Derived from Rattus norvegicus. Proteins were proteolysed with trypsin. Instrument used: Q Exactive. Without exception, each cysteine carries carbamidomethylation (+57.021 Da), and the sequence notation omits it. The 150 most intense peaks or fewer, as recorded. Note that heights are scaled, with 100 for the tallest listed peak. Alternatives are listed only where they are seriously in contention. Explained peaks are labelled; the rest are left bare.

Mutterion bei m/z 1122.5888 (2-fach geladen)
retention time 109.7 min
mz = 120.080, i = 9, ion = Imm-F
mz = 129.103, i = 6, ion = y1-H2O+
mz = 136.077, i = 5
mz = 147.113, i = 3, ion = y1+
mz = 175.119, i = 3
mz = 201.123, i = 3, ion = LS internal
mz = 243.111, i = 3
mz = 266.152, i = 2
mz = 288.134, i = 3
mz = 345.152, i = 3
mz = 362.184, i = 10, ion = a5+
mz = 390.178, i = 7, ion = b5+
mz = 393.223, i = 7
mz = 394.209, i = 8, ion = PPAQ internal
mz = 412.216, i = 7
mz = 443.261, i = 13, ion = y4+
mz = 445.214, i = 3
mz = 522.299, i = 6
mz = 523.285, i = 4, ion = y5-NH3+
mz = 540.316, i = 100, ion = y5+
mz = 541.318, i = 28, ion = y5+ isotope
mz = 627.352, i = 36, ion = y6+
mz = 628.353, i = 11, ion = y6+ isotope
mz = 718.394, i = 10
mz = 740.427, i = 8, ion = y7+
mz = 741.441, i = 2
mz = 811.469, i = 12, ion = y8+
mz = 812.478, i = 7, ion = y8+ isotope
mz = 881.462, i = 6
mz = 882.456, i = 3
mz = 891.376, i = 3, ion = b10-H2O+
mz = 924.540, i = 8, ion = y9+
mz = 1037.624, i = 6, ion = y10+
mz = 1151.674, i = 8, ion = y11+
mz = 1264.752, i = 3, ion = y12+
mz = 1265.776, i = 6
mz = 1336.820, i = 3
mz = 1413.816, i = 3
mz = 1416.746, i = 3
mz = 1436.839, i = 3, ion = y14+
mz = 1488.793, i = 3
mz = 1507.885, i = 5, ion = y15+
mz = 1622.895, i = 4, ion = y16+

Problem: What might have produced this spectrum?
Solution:
  GFGGAMTDATALNILALSPPAQK [99%]

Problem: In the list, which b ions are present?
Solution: b5.

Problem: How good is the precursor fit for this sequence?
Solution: Calculated m/z: 1122.5883; error: +0.5 ppm.

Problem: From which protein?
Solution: Glucosylceramidase (Gba1, B2RYC9), residues 99 to 121.